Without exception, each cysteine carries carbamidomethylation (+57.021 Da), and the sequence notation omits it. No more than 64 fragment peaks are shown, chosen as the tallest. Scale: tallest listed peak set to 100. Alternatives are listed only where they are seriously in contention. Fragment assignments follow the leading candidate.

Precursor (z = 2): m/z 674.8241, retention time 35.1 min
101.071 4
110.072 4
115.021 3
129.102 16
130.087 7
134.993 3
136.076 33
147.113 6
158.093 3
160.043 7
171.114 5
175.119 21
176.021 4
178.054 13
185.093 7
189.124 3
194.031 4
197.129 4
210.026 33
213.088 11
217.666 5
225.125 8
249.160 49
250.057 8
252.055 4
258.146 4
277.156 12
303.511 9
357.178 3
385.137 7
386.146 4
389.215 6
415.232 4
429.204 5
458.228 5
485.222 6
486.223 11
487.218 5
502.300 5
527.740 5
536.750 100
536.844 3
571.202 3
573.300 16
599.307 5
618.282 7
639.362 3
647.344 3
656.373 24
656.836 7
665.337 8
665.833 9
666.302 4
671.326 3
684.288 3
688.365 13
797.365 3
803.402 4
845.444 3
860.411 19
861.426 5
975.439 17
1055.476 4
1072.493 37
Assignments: 147.113 is y1 +K; 389.215 is y3 +NQ; 502.300 is y4 +L; 688.365 is y6 +GE; 860.411 is y8 +GD; 975.439 is y9 +D; 1072.493 is y10 +P; 536.750 is y10 2+; 618.282 is y11 2+ +Y; 277.156 is b2 +IY; 129.102 is y1-H2O; 130.087 is y1-NH3; 258.146 is y2-NH3; 1055.476 is y10-NH3; 527.740 is y10-H2O 2+; 249.160 is a2; 185.093 is internal PD-CO; 213.088 is internal PD; 357.178 is internal ELN; 385.137 is internal PDGD; 571.202 is internal PDGDGE; 101.071 is Imm-Q; 136.076 is Imm-Y
Ranking:
  IYPDGDGELNQK (prob. 0.99)
Chemical formula: C58H89N15O22 | Error: +2.2 ppm | Bond coverage: 8 of 11 | Protein match: Beta-glucosidase (KB449_19710, A0ABT6TK43) | Measured neutral mass: 1347.634 Da

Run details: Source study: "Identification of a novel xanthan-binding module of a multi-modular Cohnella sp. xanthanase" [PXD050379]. The biological material was derived from Cohnella sp. Sample details: strain: 56 VKM B-36720; genome: JAZDQE000000000; material: culture supernatant (secretome); extract: in-gel tryptic digest. The digesting enzyme was trypsin. Note that the data were acquired on Q Exactive HF with HCD fragmentation.